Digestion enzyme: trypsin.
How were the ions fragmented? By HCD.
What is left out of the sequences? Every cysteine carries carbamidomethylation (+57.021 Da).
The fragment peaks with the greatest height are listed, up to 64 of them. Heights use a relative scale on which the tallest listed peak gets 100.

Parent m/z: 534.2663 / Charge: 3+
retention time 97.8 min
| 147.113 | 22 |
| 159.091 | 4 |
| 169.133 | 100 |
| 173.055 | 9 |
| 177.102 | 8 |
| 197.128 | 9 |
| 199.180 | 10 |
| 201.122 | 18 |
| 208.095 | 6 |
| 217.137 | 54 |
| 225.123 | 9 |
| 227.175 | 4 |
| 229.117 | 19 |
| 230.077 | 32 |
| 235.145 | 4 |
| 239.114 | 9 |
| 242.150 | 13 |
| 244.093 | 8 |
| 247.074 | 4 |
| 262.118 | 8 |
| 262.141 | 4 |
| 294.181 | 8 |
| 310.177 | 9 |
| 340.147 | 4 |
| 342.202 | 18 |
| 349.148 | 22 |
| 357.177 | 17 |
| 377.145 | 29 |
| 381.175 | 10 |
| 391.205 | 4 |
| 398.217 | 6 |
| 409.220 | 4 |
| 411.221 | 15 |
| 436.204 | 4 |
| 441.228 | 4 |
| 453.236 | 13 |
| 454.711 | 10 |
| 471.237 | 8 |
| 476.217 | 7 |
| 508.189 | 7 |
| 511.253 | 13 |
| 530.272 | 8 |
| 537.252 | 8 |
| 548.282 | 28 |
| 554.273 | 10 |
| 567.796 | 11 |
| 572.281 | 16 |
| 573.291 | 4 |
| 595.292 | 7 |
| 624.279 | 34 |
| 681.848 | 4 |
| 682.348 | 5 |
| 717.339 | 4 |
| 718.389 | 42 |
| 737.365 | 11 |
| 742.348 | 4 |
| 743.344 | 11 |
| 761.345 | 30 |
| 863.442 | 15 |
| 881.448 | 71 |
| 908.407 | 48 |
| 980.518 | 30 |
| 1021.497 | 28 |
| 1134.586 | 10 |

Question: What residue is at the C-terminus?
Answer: That is lysine (K).

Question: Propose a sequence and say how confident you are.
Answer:
  LMDGGFVYGIHTYK (confidence 99%)

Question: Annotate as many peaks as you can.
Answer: y7 881.448, a2 217.137, y6 718.389, internal DGG 230.077, y8 980.518, internal DGGF 377.145, y4 548.282, y1 147.113, y3 411.221, y7-H2O 863.442, y2 310.177, internal GGF 262.118, internal YGIH 471.237, y4-H2O 530.272, internal GIHT 409.220, y7++ 441.228

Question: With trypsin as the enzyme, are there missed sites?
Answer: No missed sites.

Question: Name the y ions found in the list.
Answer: y1, y2, y3, y4, y6, y7 and y8.

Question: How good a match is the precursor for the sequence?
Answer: The theoretical value, m/z 534.2658, yields a relative error of +0.9 ppm.

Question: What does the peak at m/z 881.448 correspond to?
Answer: The ion y7 gives the peak at m/z 881.448; it corresponds to the last 7 residues (YGIHTYK), charge 1+.